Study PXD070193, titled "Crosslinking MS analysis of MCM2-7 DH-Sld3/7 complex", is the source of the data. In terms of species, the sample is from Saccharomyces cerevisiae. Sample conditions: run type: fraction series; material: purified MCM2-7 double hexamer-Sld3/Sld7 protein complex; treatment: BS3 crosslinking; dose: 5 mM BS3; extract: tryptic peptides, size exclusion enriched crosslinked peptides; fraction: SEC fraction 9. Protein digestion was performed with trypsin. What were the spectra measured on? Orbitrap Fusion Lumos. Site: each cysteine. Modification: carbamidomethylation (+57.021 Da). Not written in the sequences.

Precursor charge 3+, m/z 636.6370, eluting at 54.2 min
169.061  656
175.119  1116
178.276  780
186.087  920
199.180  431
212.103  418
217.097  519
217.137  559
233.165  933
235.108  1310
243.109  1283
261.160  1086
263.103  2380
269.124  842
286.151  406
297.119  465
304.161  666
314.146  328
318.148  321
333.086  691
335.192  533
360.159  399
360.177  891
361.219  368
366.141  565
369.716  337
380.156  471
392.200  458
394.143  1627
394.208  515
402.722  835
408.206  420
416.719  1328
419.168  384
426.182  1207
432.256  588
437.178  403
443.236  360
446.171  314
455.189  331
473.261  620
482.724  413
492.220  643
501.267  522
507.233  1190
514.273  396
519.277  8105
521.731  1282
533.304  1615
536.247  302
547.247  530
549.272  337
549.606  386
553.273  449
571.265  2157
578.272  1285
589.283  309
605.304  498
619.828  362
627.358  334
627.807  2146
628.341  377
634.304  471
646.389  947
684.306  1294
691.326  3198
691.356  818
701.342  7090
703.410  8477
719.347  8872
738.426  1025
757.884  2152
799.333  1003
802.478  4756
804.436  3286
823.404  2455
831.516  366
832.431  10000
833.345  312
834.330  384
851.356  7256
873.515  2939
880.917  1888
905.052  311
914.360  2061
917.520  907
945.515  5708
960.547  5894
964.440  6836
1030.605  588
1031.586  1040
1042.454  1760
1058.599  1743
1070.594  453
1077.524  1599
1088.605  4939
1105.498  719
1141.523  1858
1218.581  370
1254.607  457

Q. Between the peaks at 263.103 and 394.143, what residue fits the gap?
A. The spacing of 131.040 matches methionine (M), whose residue mass is 131.040.

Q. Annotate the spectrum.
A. 175.119 [y(1)+ +R] | 304.161 [y(2)+ +E] | 547.247 [y(4)+ +NE] | 684.306 [y(5)+ +H] | 799.333 [y(6)+ +D] | 914.360 [y(7)+ +D] | 1042.454 [y(8)+ +K] | 521.731 [y(8)++] | 1141.523 [y(9)+ +V] | 571.265 [y(9)++] | 1254.607 [y(10)+ +I] | 627.807 [y(10)++] | 701.342 [y(11)++ +F] | 757.884 [y(12)++ +I] | 823.404 [y(13)++ +M] | 549.272 [y(13)+++] | 880.917 [y(14)++ +D] | 263.103 [b(2)+ +FD] | 394.143 [b(3)+ +M] | 286.151 [y(2)-H2O+] | 235.108 [a(2)+] | 360.159 [int DMI] | 392.200 [int MIF] | 549.606 [y(13)+++ 13C]

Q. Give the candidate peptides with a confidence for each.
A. FDMIFIVKDDHNEER
Conf.: very strong
Alternative assignments: n/a
Apparently also in the isolation window: YRGDINILLCGDPSTSK (3+), giving 335.192 [y(3)+] | 492.220 [b(4)+] | 519.277 [y(5)+] | 605.304 [b(5)+] | 634.304 [y(6)+] | 691.326 [y(7)+] | 719.347 [b(6)+] | 832.431 [b(7)+] | 851.356 [y(8)+] | 945.515 [b(8)+] | 964.440 [y(9)+] | 1058.599 [b(9)+] | 1077.524 [y(10)+]